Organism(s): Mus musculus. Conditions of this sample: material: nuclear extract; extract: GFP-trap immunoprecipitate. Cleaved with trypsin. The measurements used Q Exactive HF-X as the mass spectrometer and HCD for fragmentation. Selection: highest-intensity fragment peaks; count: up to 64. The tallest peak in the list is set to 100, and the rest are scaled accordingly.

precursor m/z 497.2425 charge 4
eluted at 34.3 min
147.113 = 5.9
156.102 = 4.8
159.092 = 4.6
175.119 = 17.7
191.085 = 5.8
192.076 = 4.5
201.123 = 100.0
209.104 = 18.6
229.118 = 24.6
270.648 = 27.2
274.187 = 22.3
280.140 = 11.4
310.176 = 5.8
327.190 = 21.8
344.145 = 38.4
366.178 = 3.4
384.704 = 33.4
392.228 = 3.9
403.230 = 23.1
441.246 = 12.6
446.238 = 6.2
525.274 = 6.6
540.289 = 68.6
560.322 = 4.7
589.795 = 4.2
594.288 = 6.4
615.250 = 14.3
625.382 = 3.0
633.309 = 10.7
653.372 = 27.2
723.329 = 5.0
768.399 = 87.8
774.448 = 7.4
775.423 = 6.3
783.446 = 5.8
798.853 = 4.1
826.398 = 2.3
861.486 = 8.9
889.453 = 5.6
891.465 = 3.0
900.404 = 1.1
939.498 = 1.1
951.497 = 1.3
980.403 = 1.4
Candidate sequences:
- AHAYGDPNTGLNSQLHYK: strong
Modifications: none; Formula: C87H128N26O28; Error: +0.9 ppm; Bond coverage: 7 of 17; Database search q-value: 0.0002; Organism: Mus musculus; Observed mass: 1984.941 Da
Marked peaks:
b2 209.104
b6 615.250
b3 280.140
y1 147.113
y2 310.176
y7 889.453
y4 560.322